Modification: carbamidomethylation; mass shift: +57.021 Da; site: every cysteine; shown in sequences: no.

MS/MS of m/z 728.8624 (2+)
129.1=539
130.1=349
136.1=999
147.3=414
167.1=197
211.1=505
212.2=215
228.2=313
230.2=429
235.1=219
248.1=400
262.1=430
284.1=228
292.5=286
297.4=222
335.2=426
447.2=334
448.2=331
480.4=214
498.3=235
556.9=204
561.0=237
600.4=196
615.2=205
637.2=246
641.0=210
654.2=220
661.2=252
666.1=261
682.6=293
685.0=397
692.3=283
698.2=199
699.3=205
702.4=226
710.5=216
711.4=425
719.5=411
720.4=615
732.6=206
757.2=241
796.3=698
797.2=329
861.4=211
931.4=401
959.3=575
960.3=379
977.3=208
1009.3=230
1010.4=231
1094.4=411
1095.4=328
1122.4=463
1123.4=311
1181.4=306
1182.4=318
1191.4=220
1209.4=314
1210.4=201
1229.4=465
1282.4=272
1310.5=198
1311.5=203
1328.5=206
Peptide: ARPQASANYYSTK
Confidence in the match: 99%
Modified residues: none
Error: -0.3 ppm
Bonds covered: 6 of 12
Measured neutral mass: 1455.710 Da
Residues the ladder does not order: A1-R2, P3-N8
Ion assignments: y1-H2O+ 129.1, immonium Y 136.1, y1+ 147.3, b2-NH3+ 211.1, b2+ 228.2, y2+ 248.1, y3+ 335.2, y4+ 498.3, y11++ 615.2, y5+ 661.2, precursor-H2O++ 719.5, y6-H2O+ 757.2, b8+ 796.3, b8+ isotope 797.2, b9+ 959.3, b9+ isotope 960.3, b10+ 1122.4, b10+ isotope 1123.4, b11-H2O+ 1191.4, b11+ 1209.4, b11+ isotope 1210.4, y11+ 1229.4, b12+ 1310.5, b12+ isotope 1311.5

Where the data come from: Taxonomy: Plasmodium berghei ANKA. Recorded for this sample: strain: ANKA; material: purified gametocytes; extract: co-immunoprecipitation, on-bead trypsin digest. Protease: trypsin. The mass spectrometer was Orbitrap Fusion Lumos. Expect fragment mass errors of up to 0.5 m/z.